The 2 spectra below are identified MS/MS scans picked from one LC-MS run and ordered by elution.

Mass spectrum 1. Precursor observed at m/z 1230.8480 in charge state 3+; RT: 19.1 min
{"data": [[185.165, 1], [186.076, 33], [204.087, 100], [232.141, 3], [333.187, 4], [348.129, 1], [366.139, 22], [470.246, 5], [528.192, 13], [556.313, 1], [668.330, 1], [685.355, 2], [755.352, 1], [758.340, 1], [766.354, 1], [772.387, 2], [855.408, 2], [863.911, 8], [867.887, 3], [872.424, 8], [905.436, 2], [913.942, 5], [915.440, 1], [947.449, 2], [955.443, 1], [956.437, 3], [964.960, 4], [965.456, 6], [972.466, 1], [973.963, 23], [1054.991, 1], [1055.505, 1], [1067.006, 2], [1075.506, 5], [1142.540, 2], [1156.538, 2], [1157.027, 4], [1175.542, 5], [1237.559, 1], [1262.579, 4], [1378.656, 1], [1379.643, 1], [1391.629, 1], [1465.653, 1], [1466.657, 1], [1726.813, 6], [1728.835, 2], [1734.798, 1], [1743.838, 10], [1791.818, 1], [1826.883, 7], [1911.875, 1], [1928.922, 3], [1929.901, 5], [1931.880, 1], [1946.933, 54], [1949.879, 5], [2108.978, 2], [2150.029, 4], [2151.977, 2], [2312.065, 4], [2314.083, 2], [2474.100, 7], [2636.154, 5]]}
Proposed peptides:
#1 VLTNQESPYQN[Glycan:HexNAc4Hex7]HTGR (confidence 90%)
Theoretical neutral mass: 3689.5209 Da
Precursor mass error: +0.4 ppm
Fragment ions:
  185.17 a2
  186.08 ox HexNAc-H2O
  204.09 ox HexNAc
  232.14 y2
  333.19 y3
  366.14 ox HexHexNAc
  470.25 y4
  528.19 ox Hex2HexNAc
  556.31 b5
  668.33 b6-NH3
  685.36 b6
  755.35 b7-NH3
  766.35 y13²⁺
  772.39 b7
  872.42 Y0²⁺
  955.44 y8-NH3
  972.47 y8
  973.96 Y1²⁺
  1075.51 Y2²⁺
  1142.54 b10-H2O
  1156.54 Y3²⁺
  1237.56 Y4²⁺
  1743.84 Y0
  1946.93 Y1
  2150.03 Y2
  2312.07 Y3
  2474.10 Y4
  2636.15 Y5

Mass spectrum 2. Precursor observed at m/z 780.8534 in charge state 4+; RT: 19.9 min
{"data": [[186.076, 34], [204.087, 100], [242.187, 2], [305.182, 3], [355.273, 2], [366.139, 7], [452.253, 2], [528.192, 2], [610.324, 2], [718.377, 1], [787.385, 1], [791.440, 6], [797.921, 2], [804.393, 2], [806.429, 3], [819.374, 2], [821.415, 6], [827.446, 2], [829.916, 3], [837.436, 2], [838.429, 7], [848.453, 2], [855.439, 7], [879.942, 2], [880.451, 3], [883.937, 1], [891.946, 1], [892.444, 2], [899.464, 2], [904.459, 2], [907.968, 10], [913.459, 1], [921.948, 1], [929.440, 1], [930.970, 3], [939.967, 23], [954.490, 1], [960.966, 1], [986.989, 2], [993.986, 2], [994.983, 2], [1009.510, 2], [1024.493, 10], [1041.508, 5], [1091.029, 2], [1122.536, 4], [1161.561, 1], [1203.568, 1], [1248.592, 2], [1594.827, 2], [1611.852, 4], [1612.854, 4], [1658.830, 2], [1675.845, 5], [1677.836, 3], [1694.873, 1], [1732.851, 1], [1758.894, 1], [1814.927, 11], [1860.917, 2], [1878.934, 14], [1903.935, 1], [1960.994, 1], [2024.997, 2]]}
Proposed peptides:
#1 IKIM[Oxidation]ESHPN[Glycan:HexNAc4Hex3Fuc1]GTFSAK (confidence 90%)
Theoretical neutral mass: 3119.3738 Da
Precursor mass error: +3.4 ppm
Fragment ions:
  186.08 ox HexNAc-H2O
  204.09 ox HexNAc
  242.19 b2
  305.18 y3
  355.27 b3
  366.14 ox HexHexNAc
  452.25 y4
  528.19 ox Hex2HexNAc
  610.32 y6
  718.38 b6
  791.44 b7-CH4SO
  804.39 y8-NH3
  821.42 y8
  827.45 a7
  837.44 b7-H2O
  855.44 b7
  939.97 Y1²⁺
  1041.51 Y2²⁺
  1122.54 Y3²⁺
  1203.57 Y4²⁺
  1675.85 Y0
  1878.93 Y1
  2025.00 Y1+Fuc

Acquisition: Proteolysis was carried out with trypsin. Fragmentation: HCD; instrument: Q Exactive.